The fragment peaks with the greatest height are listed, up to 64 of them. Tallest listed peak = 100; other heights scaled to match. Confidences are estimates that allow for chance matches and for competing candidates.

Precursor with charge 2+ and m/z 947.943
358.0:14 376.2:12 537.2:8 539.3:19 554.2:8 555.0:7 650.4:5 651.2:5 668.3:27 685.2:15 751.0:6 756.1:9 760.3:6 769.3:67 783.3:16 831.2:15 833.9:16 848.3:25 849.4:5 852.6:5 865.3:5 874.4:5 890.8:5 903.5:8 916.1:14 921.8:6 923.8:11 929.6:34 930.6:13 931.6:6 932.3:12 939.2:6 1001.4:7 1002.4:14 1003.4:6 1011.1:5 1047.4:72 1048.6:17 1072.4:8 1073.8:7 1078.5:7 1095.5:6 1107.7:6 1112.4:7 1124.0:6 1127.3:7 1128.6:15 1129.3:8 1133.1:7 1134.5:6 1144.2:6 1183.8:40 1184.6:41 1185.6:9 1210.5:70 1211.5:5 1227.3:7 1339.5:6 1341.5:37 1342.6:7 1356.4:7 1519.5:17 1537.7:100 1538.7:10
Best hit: NNEPVMYTYDEYK[TMT6plex]
How sure: near certain, 99%
Not ruled out: none close
Mods: a TMT 6/10/11-plex tag on K13 | Molecular formula: C82[13C]4H124N17[15N]O28S | Bonds covered: 10 of 12 | Species: Homo sapiens | Measured neutral mass: 1893.871 Da
Fragment annotation: 376.2 y1, 539.3 y2, 668.3 y3, 783.3 y4, 1047.4 y6, 1210.5 y7, 1341.5 y8, 1537.7 y10, 769.3 y10++, 833.9 y11++, 890.8 y12++, 358.0 b3, 554.2 b5, 685.2 b6, 848.3 b7, 1112.4 b9, 1227.3 b10, 1356.4 b11, 1519.5 b12, 650.4 y3-H2O, 537.2 b5-NH3, 831.2 b7-NH3, 932.3 b8-NH3, 1095.5 b9-NH3, 1339.5 b11-NH3, 849.4 b7 iso1, 1048.6 y6 iso1, 1211.5 y7 iso1, 1342.6 y8 iso1, 1538.7 y10 iso1

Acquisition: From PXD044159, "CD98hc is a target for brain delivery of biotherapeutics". The material is from Homo sapiens. Digested with trypsin. Instrument: Orbitrap Fusion; fragmentation: CID. Fragment m/z values are accurate only to about 0.5.